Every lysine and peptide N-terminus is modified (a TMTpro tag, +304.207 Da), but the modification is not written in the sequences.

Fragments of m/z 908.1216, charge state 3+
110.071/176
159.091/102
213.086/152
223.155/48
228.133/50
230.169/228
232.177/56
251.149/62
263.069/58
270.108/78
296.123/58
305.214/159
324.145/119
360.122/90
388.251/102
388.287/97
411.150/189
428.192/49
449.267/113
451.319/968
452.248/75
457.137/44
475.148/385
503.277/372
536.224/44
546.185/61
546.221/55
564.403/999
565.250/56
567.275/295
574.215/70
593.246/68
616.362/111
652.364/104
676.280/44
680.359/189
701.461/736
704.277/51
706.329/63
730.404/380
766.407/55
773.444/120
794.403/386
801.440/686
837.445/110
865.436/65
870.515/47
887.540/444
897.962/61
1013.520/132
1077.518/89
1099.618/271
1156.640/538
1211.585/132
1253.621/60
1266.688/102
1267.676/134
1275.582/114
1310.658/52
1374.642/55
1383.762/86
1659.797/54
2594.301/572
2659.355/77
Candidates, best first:
#1 M[Oxidation]DINAPDM[Oxidation]DVQGPDWHLK (confident)
Modified residues: oxidation on M1 and oxidation on M8; Theoretical neutral mass: 2721.3388 Da; Bond coverage: 13 of 17; Protein: AHNAK nucleoprotein (Ahnak, E9Q616); Protein's organism: Mus musculus; Observed mass: 2721.343 Da
Marked peaks:
564.403	y2
451.319	y1
701.461	y3
801.440	b5-CH4SO
1156.640	y7
887.540	y4
794.403	b4
475.148	internal-PDM[Oxidation]D
730.404	b4-CH4SO
503.277	b2-CH4SO
567.275	b2
1099.618	y6
680.359	b3
110.071	imm(H)
305.214	whole tag
213.086	internal-PD
1267.676	y8-NH3
1013.520	b7-CH4SO
324.145	internal-WH
1275.582	b9-CH4SO
616.362	b3-CH4SO
837.445	a5
652.364	a3
1266.688	y8-H2O
159.091	imm(W)
360.122	internal-PDM[Oxidation]
1077.518	b7
1383.762	y9
270.108	internal-GPD
452.248	b1
574.215	internal-PDM[Oxidation]DV
865.436	b5
251.149	internal-HL
263.069	internal-DM[Oxidation]
766.407	a4
1374.642	b10-CH4SO
228.133	internal-IN
223.155	internal-HL-CO
870.515	y4-NH3
536.224	internal-PDWH

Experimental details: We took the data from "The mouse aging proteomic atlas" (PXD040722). Sample: Mus musculus. The enzyme used for digestion was trypsin. Instrument = Orbitrap Fusion Lumos.